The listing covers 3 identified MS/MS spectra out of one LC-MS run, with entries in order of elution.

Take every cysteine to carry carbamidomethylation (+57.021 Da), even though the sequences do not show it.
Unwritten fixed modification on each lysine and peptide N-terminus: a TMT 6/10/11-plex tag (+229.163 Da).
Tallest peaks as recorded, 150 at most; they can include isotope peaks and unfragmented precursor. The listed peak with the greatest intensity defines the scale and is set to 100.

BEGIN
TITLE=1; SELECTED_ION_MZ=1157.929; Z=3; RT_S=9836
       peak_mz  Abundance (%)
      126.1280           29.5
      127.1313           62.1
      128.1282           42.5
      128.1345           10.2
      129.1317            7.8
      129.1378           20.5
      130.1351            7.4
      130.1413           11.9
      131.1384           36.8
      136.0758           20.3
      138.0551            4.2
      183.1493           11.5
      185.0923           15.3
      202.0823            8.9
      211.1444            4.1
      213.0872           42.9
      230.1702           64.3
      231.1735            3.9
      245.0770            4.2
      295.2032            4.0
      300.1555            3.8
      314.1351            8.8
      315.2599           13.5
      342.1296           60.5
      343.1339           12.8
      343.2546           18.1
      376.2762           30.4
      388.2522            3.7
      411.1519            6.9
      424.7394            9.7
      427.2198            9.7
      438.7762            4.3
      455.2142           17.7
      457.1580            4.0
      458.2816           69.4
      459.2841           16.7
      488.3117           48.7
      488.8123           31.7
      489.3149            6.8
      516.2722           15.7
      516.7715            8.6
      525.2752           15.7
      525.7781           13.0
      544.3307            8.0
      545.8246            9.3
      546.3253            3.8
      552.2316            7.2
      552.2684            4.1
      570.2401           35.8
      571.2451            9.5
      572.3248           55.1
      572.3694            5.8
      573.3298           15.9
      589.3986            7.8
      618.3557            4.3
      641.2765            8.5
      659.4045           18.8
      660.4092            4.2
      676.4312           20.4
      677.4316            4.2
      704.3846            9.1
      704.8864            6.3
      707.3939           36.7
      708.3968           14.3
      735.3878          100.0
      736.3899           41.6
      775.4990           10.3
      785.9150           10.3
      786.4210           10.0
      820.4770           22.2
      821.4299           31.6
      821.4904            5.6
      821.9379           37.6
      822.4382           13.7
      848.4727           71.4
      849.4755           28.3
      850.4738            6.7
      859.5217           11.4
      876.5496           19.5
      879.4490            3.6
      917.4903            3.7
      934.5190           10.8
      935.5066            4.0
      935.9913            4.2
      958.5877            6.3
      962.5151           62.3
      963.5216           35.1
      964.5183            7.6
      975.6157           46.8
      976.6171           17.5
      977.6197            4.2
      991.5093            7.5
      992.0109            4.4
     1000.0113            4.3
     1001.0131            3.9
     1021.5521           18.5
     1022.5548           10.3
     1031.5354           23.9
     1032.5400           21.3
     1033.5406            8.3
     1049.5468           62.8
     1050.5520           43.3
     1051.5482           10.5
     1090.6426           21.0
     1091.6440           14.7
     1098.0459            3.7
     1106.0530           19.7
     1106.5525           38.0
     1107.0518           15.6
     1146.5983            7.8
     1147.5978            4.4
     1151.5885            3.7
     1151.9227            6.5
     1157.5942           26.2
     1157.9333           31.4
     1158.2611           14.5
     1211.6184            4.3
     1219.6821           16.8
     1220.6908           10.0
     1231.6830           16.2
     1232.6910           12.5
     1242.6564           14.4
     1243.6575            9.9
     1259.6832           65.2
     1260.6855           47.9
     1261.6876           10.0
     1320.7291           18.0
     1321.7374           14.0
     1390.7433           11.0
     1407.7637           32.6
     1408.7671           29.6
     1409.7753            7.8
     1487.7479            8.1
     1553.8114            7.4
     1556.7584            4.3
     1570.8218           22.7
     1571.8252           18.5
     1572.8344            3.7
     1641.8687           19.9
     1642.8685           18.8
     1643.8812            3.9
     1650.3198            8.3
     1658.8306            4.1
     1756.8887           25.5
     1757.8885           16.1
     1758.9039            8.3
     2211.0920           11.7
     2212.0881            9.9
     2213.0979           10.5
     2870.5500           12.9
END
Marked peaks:
| m/z | ion |
|---|---|
| 376.2762 | y1 +K |
| 589.3986 | y3 +GR |
| 295.2032 | y3++ |
| 676.4312 | y4 +S |
| 775.4990 | y5 +V |
| 388.2522 | y5++ |
| 876.5496 | y6 +T |
| 438.7762 | y6++ |
| 975.6157 | y7 +V |
| 488.3117 | y7++ |
| 1090.6426 | y8 +D |
| 545.8246 | y8++ |
| 1219.6821 | y9 +E |
| 1320.7291 | y10 +T |
| 1407.7637 | y11 +S |
| 704.3846 | y11++ |
| 1570.8218 | y12 +Y |
| 785.9150 | y12++ |
| 1641.8687 | y13 +A |
| 821.4299 | y13++ |
| 1756.8887 | y14 +D |
| 1000.0113 | y16++ +EI |
| 2211.0920 | y18 +PD |
| 1106.0530 | y18++ |
| 343.2546 | b1 +L |
| 458.2816 | b2 +D |
| 572.3248 | b3 +N |
| 735.3878 | b4 +Y |
| 848.4727 | b5 +L |
| 962.5151 | b6 +N |
| 1049.5468 | b7 +S |
| 1146.5983 | b8 +P |
| 1259.6832 | b9 +L |
| 572.3694 | y3-NH3 |
| 659.4045 | y4-NH3 |
| 859.5217 | y6-NH3 |
| 958.5877 | y7-NH3 |
| 1390.7433 | y11-NH3 |
| 1553.8114 | y12-NH3 |
| 1031.5354 | b7-H2O |
| 1242.6564 | b9-NH3 |
| 315.2599 | a1 |
| 544.3307 | a3 |
| 707.3939 | a4 |
| 820.4770 | a5 |
| 934.5190 | a6 |
| 1021.5521 | a7 |
| 1231.6830 | a9 |
| 1151.5885 | p-NH3+++ |
| 183.1493 | internal PL-CO |
| 185.0923 | internal SP |
| 202.0823 | internal NS |
| 211.1444 | internal PL |
| 213.0872 | internal PD |
| 245.0770 | internal DE |
| 300.1555 | internal IDA |
| 342.1296 | internal PDE |
| 455.2142 | internal LPDE |
| 552.2684 | internal PLPDE |
| 570.2401 | internal PDEID |
| 641.2765 | internal PDEIDA |
| 136.0758 | imm. Y |
| 230.1702 | tag ion |
| 126.1280 | reporter ion |
| 127.1313 | reporter ion |
| 128.1282 | reporter ion |
| 128.1345 | reporter ion |
| 129.1317 | reporter ion |
| 129.1378 | reporter ion |
| 130.1351 | reporter ion |
| 130.1413 | reporter ion |
| 131.1384 | reporter ion |
| 231.1735 | tag ion iso1 |
| 343.1339 | internal PDE iso1 |
| 459.2841 | b2 iso1 |
| 488.8123 | y7++ iso1 |
| 489.3149 | y7++ iso2 |
| 546.3253 | y8++ iso1 |
| 571.2451 | internal PDEID iso1 |
| 573.3298 | b3 iso1 |
| 660.4092 | y4-NH3 iso1 |
| 677.4316 | y4 iso1 |
| 704.8864 | y11++ iso1 |
| 708.3968 | a4 iso1 |
| 736.3899 | b4 iso1 |
| 786.4210 | y12++ iso1 |
| 821.9379 | y13++ iso1 |
| 822.4382 | y13++ iso2 |
| 849.4755 | b5 iso1 |
| 850.4738 | b5 iso2 |
| 963.5216 | b6 iso1 |
| 964.5183 | b6 iso2 |
| 976.6171 | y7 iso1 |
| 977.6197 | y7 iso2 |
| 1022.5548 | a7 iso1 |
| 1032.5400 | b7-H2O iso1 |
| 1033.5406 | b7-H2O iso2 |
| 1050.5520 | b7 iso1 |
| 1051.5482 | b7 iso2 |
| 1091.6440 | y8 iso1 |
| 1106.5525 | y18++ iso1 |
| 1107.0518 | y18++ iso2 |
| 1147.5978 | b8 iso1 |
| 1151.9227 | p-NH3+++ iso1 |
| 1220.6908 | y9 iso1 |
| 1232.6910 | a9 iso1 |
| 1243.6575 | b9-NH3 iso1 |
| 1260.6855 | b9 iso1 |
| 1261.6876 | b9 iso2 |
| 1321.7374 | y10 iso1 |
| 1408.7671 | y11 iso1 |
| 1409.7753 | y11 iso2 |
| 1571.8252 | y12 iso1 |
| 1572.8344 | y12 iso2 |
| 1642.8685 | y13 iso1 |
| 1643.8812 | y13 iso2 |
| 1757.8885 | y14 iso1 |
| 1758.9039 | y14 iso2 |
| 2212.0881 | y18 iso1 |
| 2213.0979 | y18 iso2 |
Leading candidate: LDNYLNSPLPDEIDAYSTEDVTVSGRK via the M+2 peak (prob. 0.99)

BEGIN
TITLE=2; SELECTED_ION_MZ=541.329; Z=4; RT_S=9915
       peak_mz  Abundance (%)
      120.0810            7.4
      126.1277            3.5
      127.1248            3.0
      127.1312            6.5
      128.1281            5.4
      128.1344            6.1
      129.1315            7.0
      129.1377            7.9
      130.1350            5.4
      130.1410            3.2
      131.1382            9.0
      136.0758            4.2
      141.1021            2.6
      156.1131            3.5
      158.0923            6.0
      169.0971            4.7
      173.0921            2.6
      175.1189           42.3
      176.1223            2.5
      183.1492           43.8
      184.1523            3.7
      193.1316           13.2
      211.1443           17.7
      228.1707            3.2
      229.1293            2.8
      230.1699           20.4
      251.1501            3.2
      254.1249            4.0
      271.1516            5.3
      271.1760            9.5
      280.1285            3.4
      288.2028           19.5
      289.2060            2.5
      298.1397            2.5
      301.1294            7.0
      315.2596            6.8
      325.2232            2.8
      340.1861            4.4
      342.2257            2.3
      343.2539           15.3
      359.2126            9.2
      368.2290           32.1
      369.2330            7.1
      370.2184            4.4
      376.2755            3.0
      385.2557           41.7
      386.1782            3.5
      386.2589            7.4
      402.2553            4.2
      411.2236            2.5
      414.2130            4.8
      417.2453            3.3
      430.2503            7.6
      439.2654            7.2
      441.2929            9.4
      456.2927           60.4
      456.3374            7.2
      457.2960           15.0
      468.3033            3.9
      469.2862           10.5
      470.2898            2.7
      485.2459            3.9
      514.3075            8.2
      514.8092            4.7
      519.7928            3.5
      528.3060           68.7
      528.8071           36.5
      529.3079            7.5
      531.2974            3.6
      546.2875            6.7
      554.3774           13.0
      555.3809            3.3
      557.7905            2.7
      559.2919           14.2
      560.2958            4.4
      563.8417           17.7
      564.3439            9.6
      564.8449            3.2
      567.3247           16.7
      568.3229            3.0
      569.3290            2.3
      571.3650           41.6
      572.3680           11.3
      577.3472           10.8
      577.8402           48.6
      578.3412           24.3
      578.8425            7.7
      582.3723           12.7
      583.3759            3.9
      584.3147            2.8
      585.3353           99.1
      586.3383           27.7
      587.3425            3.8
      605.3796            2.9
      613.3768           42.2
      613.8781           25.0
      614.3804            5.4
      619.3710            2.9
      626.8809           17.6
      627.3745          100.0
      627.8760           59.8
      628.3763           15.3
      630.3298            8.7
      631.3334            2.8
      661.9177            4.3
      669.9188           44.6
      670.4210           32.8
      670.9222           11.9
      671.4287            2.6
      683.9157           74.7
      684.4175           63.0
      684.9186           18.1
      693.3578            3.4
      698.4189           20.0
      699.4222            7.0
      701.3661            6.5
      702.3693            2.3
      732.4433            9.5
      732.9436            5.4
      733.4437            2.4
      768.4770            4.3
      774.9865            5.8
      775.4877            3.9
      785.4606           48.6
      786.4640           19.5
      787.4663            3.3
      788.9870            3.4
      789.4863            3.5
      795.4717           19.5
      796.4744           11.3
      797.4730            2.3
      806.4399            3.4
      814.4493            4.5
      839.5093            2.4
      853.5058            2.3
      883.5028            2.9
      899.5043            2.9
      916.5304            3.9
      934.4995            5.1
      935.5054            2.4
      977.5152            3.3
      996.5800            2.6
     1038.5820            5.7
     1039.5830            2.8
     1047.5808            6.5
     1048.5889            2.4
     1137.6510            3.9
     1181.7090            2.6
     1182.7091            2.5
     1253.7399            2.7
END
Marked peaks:
| m/z | ion |
|---|---|
| 175.1189 | y1 +R |
| 288.2028 | y2 +I |
| 385.2557 | y3 +P |
| 193.1316 | y3++ |
| 456.2927 | y4 +A |
| 585.3353 | y5 +E |
| 698.4189 | y6 +I |
| 795.4717 | y7 +P |
| 343.2539 | b1 +L |
| 456.3374 | b2 +L |
| 571.3650 | b3 +D |
| 785.4606 | b5 +VD |
| 899.5043 | b6 +N |
| 528.3060 | b7++ +R |
| 577.8402 | b8++ +V |
| 1253.7399 | b9 +V |
| 627.3745 | b9++ |
| 683.9157 | b10++ +L |
| 732.4433 | b11++ +P |
| 788.9870 | b12++ +I |
| 853.5058 | b13++ +E |
| 158.0923 | y1-NH3 |
| 271.1760 | y2-NH3 |
| 368.2290 | y3-NH3 |
| 439.2654 | y4-NH3 |
| 567.3247 | y5-H2O |
| 1038.5820 | b7-NH3 |
| 519.7928 | b7-NH3++ |
| 1137.6510 | b8-NH3 |
| 315.2596 | a1 |
| 141.1021 | internal AP-CO |
| 169.0971 | internal AP |
| 183.1492 | internal LP-CO |
| 211.1443 | internal LP |
| 271.1516 | internal NR |
| 280.1285 | internal EAP-H2O |
| 298.1397 | internal EAP |
| 340.1861 | internal PIE |
| 370.2184 | internal NRV |
| 386.1782 | internal DNR |
| 411.2236 | internal PIEA |
| 469.2862 | internal NRVV |
| 485.2459 | internal VDNR |
| 230.1699 | tag ion |
| 126.1277 | reporter ion |
| 127.1248 | reporter ion |
| 127.1312 | reporter ion |
| 128.1281 | reporter ion |
| 128.1344 | reporter ion |
| 129.1315 | reporter ion |
| 129.1377 | reporter ion |
| 130.1350 | reporter ion |
| 130.1410 | reporter ion |
| 131.1382 | reporter ion |
| 176.1223 | y1 iso1 |
| 184.1523 | internal LP-CO iso1 |
| 289.2060 | y2 iso1 |
| 369.2330 | y3-NH3 iso1 |
| 386.2589 | y3 iso1 |
| 457.2960 | y4 iso1 |
| 470.2898 | internal NRVV iso1 |
| 528.8071 | b7++ iso1 |
| 529.3079 | b7++ iso2 |
| 568.3229 | y5-H2O iso1 |
| 569.3290 | y5-H2O iso2 |
| 572.3680 | b3 iso1 |
| 578.3412 | b8++ iso1 |
| 578.8425 | b8++ iso2 |
| 586.3383 | y5 iso1 |
| 587.3425 | y5 iso2 |
| 627.8760 | b9++ iso1 |
| 628.3763 | b9++ iso2 |
| 684.4175 | b10++ iso1 |
| 684.9186 | b10++ iso2 |
| 699.4222 | y6 iso1 |
| 732.9436 | b11++ iso1 |
| 733.4437 | b11++ iso2 |
| 786.4640 | b5 iso1 |
| 787.4663 | b5 iso2 |
| 789.4863 | b12++ iso1 |
| 796.4744 | y7 iso1 |
| 797.4730 | y7 iso2 |
| 1039.5830 | b7-NH3 iso1 |
Leading candidate: LLDVDNRVVLPIEAPIR via the M+1 peak (prob. 0.99)

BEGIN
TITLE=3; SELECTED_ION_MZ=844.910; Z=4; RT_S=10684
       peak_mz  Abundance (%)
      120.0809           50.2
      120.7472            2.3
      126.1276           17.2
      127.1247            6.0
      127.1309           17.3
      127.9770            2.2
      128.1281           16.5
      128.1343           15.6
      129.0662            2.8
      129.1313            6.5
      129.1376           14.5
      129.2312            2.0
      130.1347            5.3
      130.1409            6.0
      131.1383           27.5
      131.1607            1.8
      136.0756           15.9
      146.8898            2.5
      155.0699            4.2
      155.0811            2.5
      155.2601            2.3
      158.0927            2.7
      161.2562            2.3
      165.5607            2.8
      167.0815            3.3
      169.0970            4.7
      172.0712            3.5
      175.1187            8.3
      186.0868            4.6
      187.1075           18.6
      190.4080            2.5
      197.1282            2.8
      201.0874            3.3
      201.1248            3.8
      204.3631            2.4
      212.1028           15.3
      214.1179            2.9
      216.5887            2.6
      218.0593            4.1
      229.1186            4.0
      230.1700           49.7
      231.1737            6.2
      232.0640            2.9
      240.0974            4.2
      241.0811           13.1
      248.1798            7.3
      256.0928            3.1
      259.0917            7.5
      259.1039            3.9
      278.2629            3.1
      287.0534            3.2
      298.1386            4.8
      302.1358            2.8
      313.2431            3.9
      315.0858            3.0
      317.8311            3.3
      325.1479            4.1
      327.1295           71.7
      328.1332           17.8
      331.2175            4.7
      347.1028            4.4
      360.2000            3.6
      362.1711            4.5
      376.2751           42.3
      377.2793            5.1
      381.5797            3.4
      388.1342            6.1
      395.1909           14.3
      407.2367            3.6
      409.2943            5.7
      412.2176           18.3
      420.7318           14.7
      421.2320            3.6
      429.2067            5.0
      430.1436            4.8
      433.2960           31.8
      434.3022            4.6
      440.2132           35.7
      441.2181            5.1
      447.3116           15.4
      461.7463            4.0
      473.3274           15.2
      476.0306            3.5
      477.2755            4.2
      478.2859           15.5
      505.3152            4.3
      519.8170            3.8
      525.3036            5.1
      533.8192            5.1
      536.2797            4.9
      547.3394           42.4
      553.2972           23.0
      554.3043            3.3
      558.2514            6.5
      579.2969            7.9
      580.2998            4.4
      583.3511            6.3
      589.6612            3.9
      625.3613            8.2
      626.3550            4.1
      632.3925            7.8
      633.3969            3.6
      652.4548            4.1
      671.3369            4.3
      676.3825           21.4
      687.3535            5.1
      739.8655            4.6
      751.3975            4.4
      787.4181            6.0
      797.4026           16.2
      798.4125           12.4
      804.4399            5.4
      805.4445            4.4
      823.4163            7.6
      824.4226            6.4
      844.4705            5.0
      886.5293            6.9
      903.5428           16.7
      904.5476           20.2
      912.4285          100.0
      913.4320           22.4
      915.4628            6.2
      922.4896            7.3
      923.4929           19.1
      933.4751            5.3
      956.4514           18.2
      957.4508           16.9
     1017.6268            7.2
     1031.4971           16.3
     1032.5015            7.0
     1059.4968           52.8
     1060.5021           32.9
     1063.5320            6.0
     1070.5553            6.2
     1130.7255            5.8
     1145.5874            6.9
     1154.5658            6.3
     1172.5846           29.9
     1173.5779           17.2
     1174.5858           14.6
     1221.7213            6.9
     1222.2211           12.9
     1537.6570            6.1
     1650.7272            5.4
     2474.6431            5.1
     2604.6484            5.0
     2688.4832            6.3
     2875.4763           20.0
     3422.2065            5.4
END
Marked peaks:
| m/z | ion |
|---|---|
| 376.2751 | y1 +K |
| 433.2960 | y2 +G |
| 547.3394 | y3 +N |
| 676.3825 | y4 +E |
| 804.4399 | y5 +Q |
| 933.4751 | y6 +E |
| 1537.6570 | y11 |
| 331.2175 | b1 +T |
| 478.2859 | b2 +F |
| 797.4026 | b5 +FGD |
| 912.4285 | b6 +D |
| 1059.4968 | b7 +F |
| 1172.5846 | b8 +I |
| 787.4181 | y5-NH3 |
| 1154.5658 | b8-H2O |
| 1031.4971 | a7 |
| 327.1295 | internal PND |
| 347.1028 | internal GCE |
| 388.1342 | internal EEE |
| 440.2132 | internal IPND |
| 553.2972 | internal PNDIL |
| 120.0809 | imm. F |
| 230.1700 | tag ion |
| 126.1276 | reporter ion |
| 127.1247 | reporter ion |
| 127.1309 | reporter ion |
| 128.1281 | reporter ion |
| 128.1343 | reporter ion |
| 129.1313 | reporter ion |
| 129.1376 | reporter ion |
| 130.1347 | reporter ion |
| 130.1409 | reporter ion |
| 131.1383 | reporter ion |
| 231.1737 | tag ion iso1 |
| 328.1332 | internal PND iso1 |
| 377.2793 | y1 iso1 |
| 434.3022 | y2 iso1 |
| 441.2181 | internal IPND iso1 |
| 554.3043 | internal PNDIL iso1 |
| 798.4125 | b5 iso1 |
| 805.4445 | y5 iso1 |
| 913.4320 | b6 iso1 |
| 1032.5015 | a7 iso1 |
| 1060.5021 | b7 iso1 |
| 1173.5779 | b8 iso1 |
| 1174.5858 | b8 iso2 |
Leading candidate: TFFGDDFIPNDILIGCEEEEQENGK via the M+2 peak (prob. 0.95)

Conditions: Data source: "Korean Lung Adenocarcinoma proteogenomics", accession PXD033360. Biological source: Homo sapiens. Experimental condition: material: lung tissue; clinical group: never-smoker lung adenocarcinoma without EGFR or ALK alteration; extract: tryptic peptides, high-pH reversed-phase fraction, global proteome; fraction: 8. The enzyme used for digestion was trypsin. Peptides were fragmented with HCD and the spectra were recorded on Q Exactive.